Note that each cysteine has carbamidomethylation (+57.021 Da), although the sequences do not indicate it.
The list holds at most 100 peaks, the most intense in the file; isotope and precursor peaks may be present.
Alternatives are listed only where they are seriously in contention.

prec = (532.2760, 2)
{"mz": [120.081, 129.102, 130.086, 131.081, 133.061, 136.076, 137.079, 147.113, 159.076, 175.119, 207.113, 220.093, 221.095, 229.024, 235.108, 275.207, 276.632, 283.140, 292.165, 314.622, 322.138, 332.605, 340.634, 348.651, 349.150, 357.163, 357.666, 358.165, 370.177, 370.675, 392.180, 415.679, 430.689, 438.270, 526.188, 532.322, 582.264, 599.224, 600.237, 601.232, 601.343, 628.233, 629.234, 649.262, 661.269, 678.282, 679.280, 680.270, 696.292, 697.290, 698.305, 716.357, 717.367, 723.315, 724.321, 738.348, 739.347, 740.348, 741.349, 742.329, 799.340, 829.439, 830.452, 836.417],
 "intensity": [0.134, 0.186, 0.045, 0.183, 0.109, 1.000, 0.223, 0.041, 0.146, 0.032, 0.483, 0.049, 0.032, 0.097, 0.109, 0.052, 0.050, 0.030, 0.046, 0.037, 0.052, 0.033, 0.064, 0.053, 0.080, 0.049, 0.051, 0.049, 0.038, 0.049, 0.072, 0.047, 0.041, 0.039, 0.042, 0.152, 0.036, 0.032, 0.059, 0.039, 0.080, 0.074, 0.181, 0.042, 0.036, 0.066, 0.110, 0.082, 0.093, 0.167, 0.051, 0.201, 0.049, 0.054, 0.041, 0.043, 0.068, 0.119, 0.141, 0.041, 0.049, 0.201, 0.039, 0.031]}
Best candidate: SFIDYYKK
Estimated confidence: confident, 99%
Modified residues: none; Molecular formula: C52H74N10O14; Precursor mass error: -1.1 ppm; Backbone bonds with an ion: 6 of 7; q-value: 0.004; Protein match: Heat shock 70 kDa protein 12A (HSPA12A, O43301); Position in protein: 408-415; Taxon: Homo sapiens; Specificity: one end was not made by the enzyme
Peak assignments: imm. F (120.081), y1-H2O (129.102), y1-NH3 (130.086), imm. Y (136.076), imm. Y iso1 (137.079), y1 (147.113), a2 (207.113), b2 (235.108), y2 (275.207), int YK (292.165), int IDY (392.180), y3 (438.270), y4 (601.343), y5 (716.357), y5 iso1 (717.367), y6 (829.439)

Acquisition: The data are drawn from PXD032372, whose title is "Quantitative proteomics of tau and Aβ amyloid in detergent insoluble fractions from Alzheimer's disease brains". Source organism: Homo sapiens. Conditions of this sample: material: frontal cortex; clinical group: Alzheimer's disease. Cleaved with trypsin. Spectra were acquired by HCD fragmentation; the instrument was Orbitrap Eclipse.